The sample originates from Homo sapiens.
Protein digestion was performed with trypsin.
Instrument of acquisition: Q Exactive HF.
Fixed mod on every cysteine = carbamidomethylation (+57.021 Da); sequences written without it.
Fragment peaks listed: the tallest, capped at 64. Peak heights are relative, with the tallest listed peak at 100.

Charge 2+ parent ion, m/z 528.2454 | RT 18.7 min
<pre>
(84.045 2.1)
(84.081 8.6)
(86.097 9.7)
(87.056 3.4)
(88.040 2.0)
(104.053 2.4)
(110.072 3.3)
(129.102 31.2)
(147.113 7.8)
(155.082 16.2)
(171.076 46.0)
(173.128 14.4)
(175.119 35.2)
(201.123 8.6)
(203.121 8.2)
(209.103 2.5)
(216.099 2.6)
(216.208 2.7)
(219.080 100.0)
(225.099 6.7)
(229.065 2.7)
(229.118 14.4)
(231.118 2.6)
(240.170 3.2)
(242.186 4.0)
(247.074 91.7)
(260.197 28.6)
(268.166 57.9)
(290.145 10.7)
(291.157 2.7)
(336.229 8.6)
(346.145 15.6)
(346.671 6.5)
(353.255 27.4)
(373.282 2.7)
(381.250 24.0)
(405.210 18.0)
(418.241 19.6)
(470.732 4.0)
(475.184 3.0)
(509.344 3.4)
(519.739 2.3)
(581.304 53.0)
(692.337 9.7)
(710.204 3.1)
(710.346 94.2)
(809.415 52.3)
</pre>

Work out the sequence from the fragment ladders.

Precursor neutral mass is 1054.476 Da (m/z 528.2454, charge state 2+).

y series from the C-terminal end, starting value H2O + H+ (19.018):
y1 175.119: +156.101 = R
y2 290.145: +115.026 = D
y3 418.241: +128.096 = K
y4 581.304: +163.063 = Y
y5 710.346: +129.042 = E
y6 809.415: +99.069 = V
From the final y ion to the whole peptide (MH+): 246.07 = possibly D + M

b series read N-terminus first; origin at a proton (1.007):
b2 247.074: +246.067 = possibly D + M
b3 346.145: +99.071 = V
b4 475.184: +129.039 = E

What the steps support is <gap 246.067>VEYKDR; they leave the rest open.

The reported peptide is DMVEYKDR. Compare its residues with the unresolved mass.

The gap of 246.067 is DM, calculated 246.067.
The peptide's calculated mass is 1054.475 Da.

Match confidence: 0.99
Annotation:
- a2+, 219.080
- y5+, 710.346
- b2+, 247.074
- y4+, 581.304
- y6+, 809.415
- y1+, 175.119
- y3+, 418.241
- y6++, 405.210
- b3+, 346.145
- internal VE, 229.118
- y2+, 290.145
- y5-H2O+, 692.337
- internal VE-CO, 201.123
- K-NH3 immonium, 84.081
- internal MV-CO, 203.121
- y5-H2O++, 346.671
- y7++, 470.732
- b4+, 475.184
- y4++, 291.157
- b2-H2O+, 229.065
- internal MV, 231.118
- M immonium, 104.053
- E-H2O immonium, 84.045
- a1+, 88.040